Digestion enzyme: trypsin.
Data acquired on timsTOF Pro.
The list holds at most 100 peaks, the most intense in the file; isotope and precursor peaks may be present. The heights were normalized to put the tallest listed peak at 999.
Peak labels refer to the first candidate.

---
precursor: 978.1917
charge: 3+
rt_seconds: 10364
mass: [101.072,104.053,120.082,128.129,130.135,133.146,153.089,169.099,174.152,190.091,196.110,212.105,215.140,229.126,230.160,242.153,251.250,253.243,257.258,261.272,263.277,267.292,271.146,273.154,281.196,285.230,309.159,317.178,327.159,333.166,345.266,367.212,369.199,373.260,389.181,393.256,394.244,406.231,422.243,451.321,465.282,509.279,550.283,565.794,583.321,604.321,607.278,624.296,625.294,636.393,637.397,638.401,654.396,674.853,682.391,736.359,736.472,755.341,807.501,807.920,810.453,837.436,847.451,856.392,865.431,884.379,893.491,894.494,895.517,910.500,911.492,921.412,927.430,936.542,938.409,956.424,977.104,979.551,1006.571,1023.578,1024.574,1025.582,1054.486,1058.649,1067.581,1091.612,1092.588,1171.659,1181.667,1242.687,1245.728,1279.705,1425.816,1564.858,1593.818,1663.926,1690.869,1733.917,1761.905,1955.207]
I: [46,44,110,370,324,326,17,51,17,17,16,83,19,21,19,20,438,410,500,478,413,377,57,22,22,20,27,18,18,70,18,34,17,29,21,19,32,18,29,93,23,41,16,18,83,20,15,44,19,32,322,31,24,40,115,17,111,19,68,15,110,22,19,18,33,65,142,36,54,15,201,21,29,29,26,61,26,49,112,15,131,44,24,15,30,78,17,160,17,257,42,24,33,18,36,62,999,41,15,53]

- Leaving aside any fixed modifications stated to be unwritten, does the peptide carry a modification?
  Affirmative: a TMTpro tag on the N-terminus and a TMTpro tag on K20.

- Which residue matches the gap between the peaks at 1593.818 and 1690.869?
  The gap comes to 97.051. The residue that fits is proline (P), residue mass 97.053.

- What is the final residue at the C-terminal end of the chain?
  The residue is lysine (K).

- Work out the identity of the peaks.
  m/z 1690.87: y12
m/z 128.13: tag reporter
m/z 133.15: tag reporter
m/z 130.14: tag reporter
m/z 637.40: y2
m/z 1242.69: b8
m/z 911.49: b5
m/z 1171.66: b7
m/z 893.49: b5-H2O
m/z 1024.57: b6
m/z 682.39: b3
m/z 1006.57: b6-H2O
m/z 736.47: y3
m/z 810.45: b4
m/z 120.08: Imm-F
m/z 451.32: y1
m/z 583.32: b2
m/z 807.50: y4
m/z 1663.93: b12
m/z 101.07: Imm-Q
m/z 104.05: Imm-M
m/z 624.30: int(PPNISD)
m/z 1025.58: b6 iso1
m/z 1733.92: b13-NH3
m/z 894.49: b5-H2O iso1
m/z 1593.82: y11
m/z 638.40: y2 iso1
m/z 1067.58: y6
m/z 936.54: y5
m/z 654.40: a3
m/z 837.44: y12-NH3++
m/z 625.29: int(PPNISD) iso1
m/z 215.14: int(TI)
m/z 1761.91: y13

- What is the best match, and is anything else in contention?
  (tmtpro)-FMVQTIFAPPNISDMEAVWK(tmtpro)
Match confidence: 99%
Competing matches: nothing close